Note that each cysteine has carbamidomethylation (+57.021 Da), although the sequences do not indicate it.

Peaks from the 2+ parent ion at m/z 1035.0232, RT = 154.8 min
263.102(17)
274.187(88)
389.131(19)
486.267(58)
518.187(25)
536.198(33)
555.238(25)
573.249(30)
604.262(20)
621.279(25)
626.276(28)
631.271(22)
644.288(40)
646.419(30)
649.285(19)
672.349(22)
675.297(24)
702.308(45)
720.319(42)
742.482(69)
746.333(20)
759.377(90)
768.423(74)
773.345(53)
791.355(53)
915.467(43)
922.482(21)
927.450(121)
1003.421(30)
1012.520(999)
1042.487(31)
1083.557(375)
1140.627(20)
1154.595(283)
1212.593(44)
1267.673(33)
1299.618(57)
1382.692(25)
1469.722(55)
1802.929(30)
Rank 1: TGLTQVGISGLDPESSPSPAR
Chance of being right: 90%
Chemical formula: C87H145N25O33; Calculated monoisotopic mass: 2068.0437 Da; Bond coverage: 5 of 20; Precursor neutral mass: 2068.032 Da; Order taken from the database: T1-V6, G7-I8, G10-L11, P13-R21
What each peak is: y9+ (927.450), y10+ (1042.487), y12+ (1212.593), y13+ (1299.618), y15+ (1469.722)

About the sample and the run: The sample was taken from Schaalia odontolytica. Recorded for this sample: material: cell wall; medium: brain heart infusion (BHI) broth; time: 24 h growth; extract: mutanolysin-released cell wall proteins. Peptides were generated by digestion with trypsin. Instrument | Orbitrap Fusion.